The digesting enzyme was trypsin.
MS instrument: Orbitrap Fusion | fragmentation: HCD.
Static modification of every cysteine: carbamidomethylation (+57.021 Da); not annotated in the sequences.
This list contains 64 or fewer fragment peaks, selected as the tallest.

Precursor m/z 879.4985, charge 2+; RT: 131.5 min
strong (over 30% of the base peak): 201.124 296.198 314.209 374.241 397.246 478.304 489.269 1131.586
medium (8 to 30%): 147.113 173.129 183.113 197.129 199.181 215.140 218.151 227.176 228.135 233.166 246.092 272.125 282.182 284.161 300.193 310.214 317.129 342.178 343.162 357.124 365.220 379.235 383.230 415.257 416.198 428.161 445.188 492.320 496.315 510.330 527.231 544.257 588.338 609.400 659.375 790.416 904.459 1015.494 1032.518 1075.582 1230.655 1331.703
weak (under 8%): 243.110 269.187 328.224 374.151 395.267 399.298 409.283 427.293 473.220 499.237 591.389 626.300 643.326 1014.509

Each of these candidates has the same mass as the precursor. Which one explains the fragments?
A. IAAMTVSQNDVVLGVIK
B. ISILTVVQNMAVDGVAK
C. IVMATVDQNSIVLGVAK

(B)
The counts of b and y ions that match are 1 for A, 15 for B and 3 for C.

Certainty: firm, 99%
Peak annotations:
147.113,y1 +K
218.151,y2 +A
374.241,y4 +GV
489.269,y5 +D
588.338,y6 +V
659.375,y7 +A
790.416,y8 +M
904.459,y9 +N
1032.518,y10 +Q
1131.586,y11 +V
1230.655,y12 +V
1331.703,y13 +T
201.124,b2 +IS
314.209,b3 +I
427.293,b4 +L
300.193,y3-NH3
1014.509,y10-H2O
1015.494,y10-NH3
183.113,b2-H2O
296.198,b3-H2O
409.283,b4-H2O
510.330,b5-H2O
609.400,b6-H2O
173.129,a2
399.298,a4
197.129,LT-H2O internal
199.181,IL-CO internal
215.140,LT internal
227.176,IL internal
228.135,VQ internal
243.110,QN internal
246.092,NM internal
272.125,VDG internal
310.214,ILT-H2O internal
317.129,NMA internal
328.224,ILT internal
342.178,VQN internal
343.162,AVDG internal
374.151,QNM internal
415.257,SILT internal
416.198,NMAV internal
445.188,QNMA internal
473.220,VQNM internal